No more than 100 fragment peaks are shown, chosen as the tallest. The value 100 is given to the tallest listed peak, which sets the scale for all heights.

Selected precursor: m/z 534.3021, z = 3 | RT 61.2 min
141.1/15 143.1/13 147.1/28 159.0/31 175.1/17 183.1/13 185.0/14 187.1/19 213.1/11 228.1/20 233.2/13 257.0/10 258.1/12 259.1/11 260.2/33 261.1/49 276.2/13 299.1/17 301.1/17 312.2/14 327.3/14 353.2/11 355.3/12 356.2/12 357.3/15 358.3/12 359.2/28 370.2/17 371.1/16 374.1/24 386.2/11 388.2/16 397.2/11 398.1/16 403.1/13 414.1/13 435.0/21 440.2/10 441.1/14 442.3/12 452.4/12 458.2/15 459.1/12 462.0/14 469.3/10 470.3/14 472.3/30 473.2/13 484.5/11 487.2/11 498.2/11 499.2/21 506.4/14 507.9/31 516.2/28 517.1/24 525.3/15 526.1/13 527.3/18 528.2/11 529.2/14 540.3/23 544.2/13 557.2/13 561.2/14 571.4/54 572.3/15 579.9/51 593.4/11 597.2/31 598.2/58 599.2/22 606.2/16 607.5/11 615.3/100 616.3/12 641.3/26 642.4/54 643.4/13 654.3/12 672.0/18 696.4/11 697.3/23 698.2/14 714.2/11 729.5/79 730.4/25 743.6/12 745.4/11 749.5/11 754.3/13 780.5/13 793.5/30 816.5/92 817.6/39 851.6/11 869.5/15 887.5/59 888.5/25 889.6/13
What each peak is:
m/z 615.3: b7+
m/z 816.5: y8+
m/z 729.5: y7+
m/z 887.5: y9+
m/z 598.2: b7-NH3+
m/z 571.4: y5+
m/z 642.4: y6+
m/z 817.6: y8+ isotope
m/z 260.2: y2+
m/z 159.0: a2+
m/z 597.2: b7-H2O+
m/z 472.3: y4+
m/z 359.2: y3+
m/z 147.1: y1+
m/z 730.4: y7+ isotope
m/z 888.5: y9+ isotope
m/z 599.2: b7-NH3+ isotope
m/z 187.1: b2+
m/z 301.1: b3+
m/z 370.2: b4-H2O+
m/z 388.2: b4+
m/z 572.3: y5+ isotope
m/z 643.4: y6+ isotope
m/z 544.2: b6+
m/z 473.2: y4+ isotope
m/z 616.3: b7+ isotope
m/z 487.2: b5+
m/z 607.5: y13++
m/z 714.2: b8+
Candidate: ADNSVGAVASSAVLVIK
Estimated confidence: 99%
Mods: none
Calculated mass: 1599.8832 Da
Matched intensity: 46%
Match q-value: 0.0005
Protein: Titin (TTN, Q8WZ42)
Location: 8021-8037
Protein's organism: Homo sapiens
Order taken from the database: A1-D2

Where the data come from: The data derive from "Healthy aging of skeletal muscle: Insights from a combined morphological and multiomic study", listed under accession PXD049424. Sample origin: Homo sapiens. Conditions of this sample: material: skeletal muscle biopsy; clinical group: healthy (no neuromuscular disorder); extract: whole tissue protein lysate, tryptic digest. Digestion: trypsin. Instrument: Orbitrap Fusion Lumos, HCD. The fragment scans are low resolution (about ±0.5 m/z).